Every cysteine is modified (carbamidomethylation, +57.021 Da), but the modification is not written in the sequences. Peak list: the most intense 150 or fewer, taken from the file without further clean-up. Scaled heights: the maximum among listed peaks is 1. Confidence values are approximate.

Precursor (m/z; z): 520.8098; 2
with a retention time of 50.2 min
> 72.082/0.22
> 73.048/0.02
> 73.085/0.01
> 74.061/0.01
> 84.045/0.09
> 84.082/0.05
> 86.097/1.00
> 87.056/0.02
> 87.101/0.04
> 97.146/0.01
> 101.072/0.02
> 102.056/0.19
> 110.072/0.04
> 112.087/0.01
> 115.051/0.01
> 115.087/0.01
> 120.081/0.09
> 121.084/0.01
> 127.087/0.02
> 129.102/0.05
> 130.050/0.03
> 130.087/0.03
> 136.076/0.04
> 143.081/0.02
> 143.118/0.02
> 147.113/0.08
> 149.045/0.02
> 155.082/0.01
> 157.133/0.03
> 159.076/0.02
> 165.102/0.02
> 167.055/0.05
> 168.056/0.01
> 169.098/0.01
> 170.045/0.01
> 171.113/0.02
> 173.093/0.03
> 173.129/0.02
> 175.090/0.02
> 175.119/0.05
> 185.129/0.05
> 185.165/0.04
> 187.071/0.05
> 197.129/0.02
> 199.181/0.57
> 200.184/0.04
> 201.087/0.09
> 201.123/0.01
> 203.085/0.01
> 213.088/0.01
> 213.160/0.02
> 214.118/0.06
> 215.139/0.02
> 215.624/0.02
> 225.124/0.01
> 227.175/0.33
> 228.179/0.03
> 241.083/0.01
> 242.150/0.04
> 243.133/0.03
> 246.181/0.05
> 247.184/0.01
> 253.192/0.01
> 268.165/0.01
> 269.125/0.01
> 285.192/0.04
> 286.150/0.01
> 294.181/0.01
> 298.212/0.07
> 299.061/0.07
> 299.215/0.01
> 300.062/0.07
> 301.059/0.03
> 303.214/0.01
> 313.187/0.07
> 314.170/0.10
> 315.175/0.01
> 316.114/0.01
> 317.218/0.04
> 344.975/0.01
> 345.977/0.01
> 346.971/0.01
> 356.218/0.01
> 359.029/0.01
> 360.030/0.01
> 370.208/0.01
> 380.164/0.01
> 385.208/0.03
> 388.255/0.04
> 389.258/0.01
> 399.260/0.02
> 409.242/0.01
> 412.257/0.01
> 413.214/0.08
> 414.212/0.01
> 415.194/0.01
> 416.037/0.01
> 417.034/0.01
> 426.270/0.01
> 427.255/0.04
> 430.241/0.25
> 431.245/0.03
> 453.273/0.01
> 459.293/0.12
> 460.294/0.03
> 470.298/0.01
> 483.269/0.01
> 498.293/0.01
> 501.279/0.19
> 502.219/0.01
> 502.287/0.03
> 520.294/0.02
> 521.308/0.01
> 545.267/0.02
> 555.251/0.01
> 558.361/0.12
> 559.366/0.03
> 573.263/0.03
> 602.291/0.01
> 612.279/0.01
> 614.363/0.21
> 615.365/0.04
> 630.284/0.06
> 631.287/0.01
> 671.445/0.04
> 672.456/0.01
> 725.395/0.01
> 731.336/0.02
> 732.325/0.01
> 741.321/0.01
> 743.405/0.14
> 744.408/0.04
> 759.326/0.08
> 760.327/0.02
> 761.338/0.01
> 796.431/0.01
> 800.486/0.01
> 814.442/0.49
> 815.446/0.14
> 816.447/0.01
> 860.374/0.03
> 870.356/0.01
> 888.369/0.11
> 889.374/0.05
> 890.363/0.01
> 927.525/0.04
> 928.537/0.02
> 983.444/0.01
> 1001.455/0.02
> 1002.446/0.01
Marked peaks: y1 at 175.119, y4 at 430.241, y5 at 501.279, y6 at 614.363, y7 at 743.405, y8 at 814.442, y9 at 927.525, b2 at 227.175, b3 at 298.212, b4 at 427.255, y3-H2O at 315.175, y4-NH3 at 413.214, y5-H2O at 483.269, y7-H2O at 725.395, y8-H2O at 796.431, b4-H2O at 409.242, a2 at 199.181, a4 at 399.260, internal PG-CO at 127.087, internal PG at 155.082, internal LA-CO at 157.133, internal GT at 159.076, internal AP at 169.098, internal AE-CO at 173.093, internal LA at 185.129, internal AE at 201.087, internal EL-CO at 215.139, internal EL-H2O at 225.124, internal EL at 243.133, internal LAE at 314.170, internal AELA at 385.208, immonium T at 74.061, immonium E-H2O at 84.045, immonium L/I at 86.097, immonium E at 102.056, immonium R-NH3 at 112.087, immonium L/I 13C at 87.101, a2 13C at 200.184, b2 13C at 228.179, b3 13C at 299.215, y4 13C at 431.245, y5 13C at 502.287, y6 13C at 615.365, y7 13C at 744.408, y8 13C at 815.446, y8 13C2 at 816.447
Likeliest peptide: LLAELAPGTR
Reliability: 99%
Calculated mass: 1039.6026 Da
Precursor mass error: +2.4 ppm
Explained intensity: 63%
Bonds covered: 7 of 9
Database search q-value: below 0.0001
Protein's organism: Paracoccus denitrificans
Order taken from the database: P7-T9
Likely also present: ERESAGEELVAAAVK, charge 3, m/z 520.27; its peaks: y1 at 147.113, y2 at 246.181, b2 at 286.150, y3 at 317.218, y4 at 388.255, b3 at 415.194, y5 at 459.293, y6 at 558.361, b5 at 573.263, b6 at 630.284, y7 at 671.445, b7 at 759.326, y8 at 800.486, b8 at 888.369, b9 at 1001.455

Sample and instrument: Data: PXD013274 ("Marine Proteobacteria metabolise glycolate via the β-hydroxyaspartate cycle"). Source species: Paracoccus denitrificans PD1222. Experimental condition: strain: PD1222; material: cells; time: mid-exponential phase; extract: SDS lysate, tryptic peptides (SP3). Protein cleavage by trypsin. Spectra were acquired on Q Exactive.